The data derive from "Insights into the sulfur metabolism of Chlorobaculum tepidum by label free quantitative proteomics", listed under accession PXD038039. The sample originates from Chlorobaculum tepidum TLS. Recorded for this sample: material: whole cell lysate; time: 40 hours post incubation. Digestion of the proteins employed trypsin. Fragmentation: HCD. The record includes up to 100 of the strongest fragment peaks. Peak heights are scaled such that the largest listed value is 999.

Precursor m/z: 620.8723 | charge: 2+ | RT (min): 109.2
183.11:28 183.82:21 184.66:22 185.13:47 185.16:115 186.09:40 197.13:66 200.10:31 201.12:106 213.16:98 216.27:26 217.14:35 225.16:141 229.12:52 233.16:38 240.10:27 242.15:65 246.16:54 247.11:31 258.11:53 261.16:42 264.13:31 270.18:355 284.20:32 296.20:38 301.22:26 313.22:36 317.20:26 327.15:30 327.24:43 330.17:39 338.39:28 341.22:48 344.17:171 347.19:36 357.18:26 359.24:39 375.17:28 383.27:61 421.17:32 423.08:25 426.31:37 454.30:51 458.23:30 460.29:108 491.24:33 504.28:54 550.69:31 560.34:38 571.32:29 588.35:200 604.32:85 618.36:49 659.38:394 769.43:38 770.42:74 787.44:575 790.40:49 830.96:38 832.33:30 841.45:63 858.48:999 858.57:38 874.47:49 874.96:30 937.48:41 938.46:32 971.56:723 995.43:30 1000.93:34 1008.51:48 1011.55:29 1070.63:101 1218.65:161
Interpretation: GLVLAQAQTLAR (prob. 99%)
Formula: C54H97N17O16; Precursor error: +0.1 ppm; Explained intensity: 64%; Order taken from the database: G1-L2, A11-R12
Identified fragments:
246.16: y2
359.24: y3
460.29: y4
588.35: y5
659.38: y6
787.44: y7
858.48: y8
971.56: y9
1070.63: y10
270.18: b3
383.27: b4
454.30: b5
571.32: y5-NH3
769.43: y7-H2O
770.42: y7-NH3
841.45: y8-NH3
426.31: a5
185.13: LA internal
185.16: LV-CO internal
200.10: AQ internal
213.16: LV internal
284.20: VLA internal